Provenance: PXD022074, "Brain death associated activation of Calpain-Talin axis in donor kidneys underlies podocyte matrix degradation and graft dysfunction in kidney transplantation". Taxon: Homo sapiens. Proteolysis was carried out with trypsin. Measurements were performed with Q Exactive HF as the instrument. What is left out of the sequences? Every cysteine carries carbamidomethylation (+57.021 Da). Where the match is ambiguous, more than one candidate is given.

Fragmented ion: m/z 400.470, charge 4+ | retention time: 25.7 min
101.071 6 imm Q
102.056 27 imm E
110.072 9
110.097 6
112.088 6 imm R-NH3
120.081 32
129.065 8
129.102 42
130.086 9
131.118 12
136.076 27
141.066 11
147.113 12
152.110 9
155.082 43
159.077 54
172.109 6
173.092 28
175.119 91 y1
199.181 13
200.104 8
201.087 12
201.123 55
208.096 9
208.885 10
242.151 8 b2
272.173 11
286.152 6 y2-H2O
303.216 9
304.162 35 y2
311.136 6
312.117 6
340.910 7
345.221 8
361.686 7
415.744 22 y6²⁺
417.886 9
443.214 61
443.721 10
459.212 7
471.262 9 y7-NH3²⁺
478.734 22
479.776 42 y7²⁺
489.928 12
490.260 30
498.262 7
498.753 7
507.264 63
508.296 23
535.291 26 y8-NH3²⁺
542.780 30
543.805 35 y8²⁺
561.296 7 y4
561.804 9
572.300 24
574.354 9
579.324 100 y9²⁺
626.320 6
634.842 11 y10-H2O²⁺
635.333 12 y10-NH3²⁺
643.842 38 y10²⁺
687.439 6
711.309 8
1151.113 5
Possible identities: {"LQAEAQQLRKEER": "99%"}
Calculated mass: 1597.8536 Da
Intensity explained: 37%
Cleavages seen: 9 of 12
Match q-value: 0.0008
Organism: Homo sapiens
Order taken from the database: L1-Q2, L8-R9, K10-E11